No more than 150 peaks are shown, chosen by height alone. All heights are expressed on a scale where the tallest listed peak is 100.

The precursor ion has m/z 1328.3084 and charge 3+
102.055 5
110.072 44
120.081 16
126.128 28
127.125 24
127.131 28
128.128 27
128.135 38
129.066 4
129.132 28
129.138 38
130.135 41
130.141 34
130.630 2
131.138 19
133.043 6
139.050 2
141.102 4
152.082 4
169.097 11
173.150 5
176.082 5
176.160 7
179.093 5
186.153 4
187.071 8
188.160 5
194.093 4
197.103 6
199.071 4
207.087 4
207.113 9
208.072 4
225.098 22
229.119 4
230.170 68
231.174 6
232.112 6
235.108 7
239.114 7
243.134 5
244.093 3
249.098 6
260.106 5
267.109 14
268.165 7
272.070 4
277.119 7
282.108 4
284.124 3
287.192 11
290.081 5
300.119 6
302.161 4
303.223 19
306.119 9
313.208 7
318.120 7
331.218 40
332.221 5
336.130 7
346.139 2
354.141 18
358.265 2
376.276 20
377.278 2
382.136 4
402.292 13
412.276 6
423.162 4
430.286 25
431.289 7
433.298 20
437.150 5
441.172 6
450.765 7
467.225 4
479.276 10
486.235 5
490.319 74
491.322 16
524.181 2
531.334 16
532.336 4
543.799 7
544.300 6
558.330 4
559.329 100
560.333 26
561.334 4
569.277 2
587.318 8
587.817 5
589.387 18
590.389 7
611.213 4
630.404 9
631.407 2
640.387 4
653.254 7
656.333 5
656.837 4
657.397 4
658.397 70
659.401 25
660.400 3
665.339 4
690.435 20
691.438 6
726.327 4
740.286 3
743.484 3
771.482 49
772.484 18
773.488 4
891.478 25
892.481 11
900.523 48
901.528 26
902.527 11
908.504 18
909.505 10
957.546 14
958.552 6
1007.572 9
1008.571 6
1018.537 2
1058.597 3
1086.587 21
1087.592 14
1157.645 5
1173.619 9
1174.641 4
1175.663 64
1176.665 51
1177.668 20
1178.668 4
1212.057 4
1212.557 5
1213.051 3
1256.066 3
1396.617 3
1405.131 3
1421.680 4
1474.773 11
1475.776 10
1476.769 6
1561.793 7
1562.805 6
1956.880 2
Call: (tmt)-TVEVLEGESC(cam)SFEC(cam)VLSHESPSDPAVW(diox)TVGGK(tmt)
Assignment confidence: 0.90
Theoretical neutral mass: 3981.9018 Da
Mass error: +0.4 ppm
Intensity explained: 89%
Bond coverage: 19 of 31
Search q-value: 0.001
Order taken from the database: C10-E19, P21-D23, P24-A25
Peak assignments:
Imm-E	102.055
Imm-H	110.072
Imm-F	120.081
tag reporter	126.128
tag reporter	127.125
tag reporter	127.131
tag reporter	128.128
tag reporter	128.135
tag reporter	129.132
tag reporter	129.138
tag reporter	130.135
tag reporter	130.141
tag reporter	131.138
Imm-C(cam)	133.043
PA-CO internal	141.102
PA internal	169.097
EG internal	187.071
SH-CO internal	197.103
SH-H2O internal	207.087
SF-CO internal	207.113
SH internal	225.098
VE internal	229.119
intact tag	230.170
intact tag 13C	231.174
C(cam)V-CO internal	232.112
SF internal	235.108
HE-CO internal	239.114
LE internal	243.134
HE-H2O internal	249.098
C(cam)V internal	260.106
HE internal	267.109
PAV internal	268.165
EC(cam)-H2O internal	272.070
FE internal	277.119
PSD-H2O internal	282.108
DPA internal	284.124
EC(cam) internal	290.081
PSD internal	300.119
a1+	303.223
b1+	331.218
b1+ 13C	332.221
SHE-H2O internal	336.130
SHE internal	354.141
y1-H2O+	358.265
y1+	376.276
y1+ 13C	377.278
a2+	402.292
b2-H2O+	412.276
b2+	430.286
b2+ 13C	431.289
y2+	433.298
FEC(cam) internal	437.150
SHES internal	441.172
LSHE internal	467.225
PAVW(diox) internal	486.235
y3+	490.319
y3+ 13C	491.322
C(cam)SFE internal	524.181
a3+	531.334
a3+ 13C	532.336
b3+	559.329
b3+ 13C	560.333
b3+ 13C2	561.334
y4+	589.387
y4+ 13C	590.389
a4+	630.404
a4+ 13C	631.407
b4-H2O+	640.387
b4+	658.397
b4+ 13C	659.401
b4+ 13C2	660.400
y5+	690.435
y5+ 13C	691.438
a5+	743.484
b5+	771.482
b5+ 13C	772.484
b5+ 13C2	773.488
y6-NH3+	891.478
y6-NH3+ 13C	892.481
b6+	900.523
b6+ 13C	901.528
b6+ 13C2	902.527
y6+	908.504
y6+ 13C	909.505
b7+	957.546
b7+ 13C	958.552
y7+	1007.572
y7+ 13C	1008.571
a8+	1058.597
b8+	1086.587
b8+ 13C	1087.592
y9-H2O+	1157.645
b9+	1173.619
y9+	1175.663
y9+ 13C	1176.665
y9+ 13C2	1177.668
y9+ 13C3	1178.668
y12+	1474.773
y12+ 13C	1475.776
y12+ 13C2	1476.769
y13+	1561.793
y13+ 13C	1562.805

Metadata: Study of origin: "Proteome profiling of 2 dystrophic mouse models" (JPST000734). Sampled organism(s): Mus musculus. The sample: strain: C57BL/6 background; material: tibialis anterior muscle; health: mixed: healthy and Duchenne muscular dystrophy models; time: 80 weeks of age; multiplexed genotypes: wild type, mdx, mdx52 (3 mice each); fraction: IEF fraction 25. Cleaved with trypsin. Fragmentation by HCD; spectra measured on Q Exactive.